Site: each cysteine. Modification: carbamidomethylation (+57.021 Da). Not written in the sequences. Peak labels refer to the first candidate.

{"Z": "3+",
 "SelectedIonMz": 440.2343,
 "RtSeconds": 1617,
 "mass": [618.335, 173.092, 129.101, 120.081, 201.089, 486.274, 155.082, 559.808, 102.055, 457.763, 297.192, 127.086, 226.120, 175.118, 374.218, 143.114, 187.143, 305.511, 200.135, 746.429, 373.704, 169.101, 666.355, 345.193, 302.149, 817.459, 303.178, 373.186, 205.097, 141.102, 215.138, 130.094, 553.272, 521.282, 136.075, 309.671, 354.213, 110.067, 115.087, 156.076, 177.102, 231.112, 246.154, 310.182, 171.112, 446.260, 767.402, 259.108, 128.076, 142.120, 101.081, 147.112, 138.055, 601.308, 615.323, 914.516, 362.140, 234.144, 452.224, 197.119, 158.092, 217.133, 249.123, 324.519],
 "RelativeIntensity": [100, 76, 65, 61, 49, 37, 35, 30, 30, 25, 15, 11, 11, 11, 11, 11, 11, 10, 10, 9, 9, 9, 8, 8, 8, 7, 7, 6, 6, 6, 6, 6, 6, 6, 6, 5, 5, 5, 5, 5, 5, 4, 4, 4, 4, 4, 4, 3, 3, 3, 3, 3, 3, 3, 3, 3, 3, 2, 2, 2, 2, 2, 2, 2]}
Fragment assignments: 102.06 (immonium E), 120.08 (immonium F), 127.09 (int GP-CO), 155.08 (int GP), 158.09 (y1-NH3), 173.09 (a2), 175.12 (y1), 177.10 (int FG-CO), 201.09 (b2), 205.10 (int FG), 226.12 (int GPA), 246.15 (y2), 297.19 (int PAK), 302.15 (int FGP), 303.18 (y3), 309.67 (y6²⁺), 324.52 (y10³⁺), 354.21 (int GPAK), 373.19 (int FGPA), 374.22 (y4), 457.76 (y9²⁺), 486.27 (y10²⁺), 521.28 (y5), 559.81 (y11²⁺), 601.31 (y6-NH3), 615.32 (y12-H2O²⁺), 618.34 (y6), 746.43 (y7), 817.46 (y8), 914.52 (y9)
Peptide call: AEFGPAKPFAGAR
Assignment confidence: 0.99
Molecular formula: C61H91N17O16 | Calculated mass: 1317.6830 Da | Error: -1.4 ppm | Explained intensity: 71% | Precursor neutral mass: 1317.681 Da

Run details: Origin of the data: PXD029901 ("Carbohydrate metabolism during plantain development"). The specimen is from Musa AAB Group. Protease for the digest: trypsin. MS used: Q Exactive.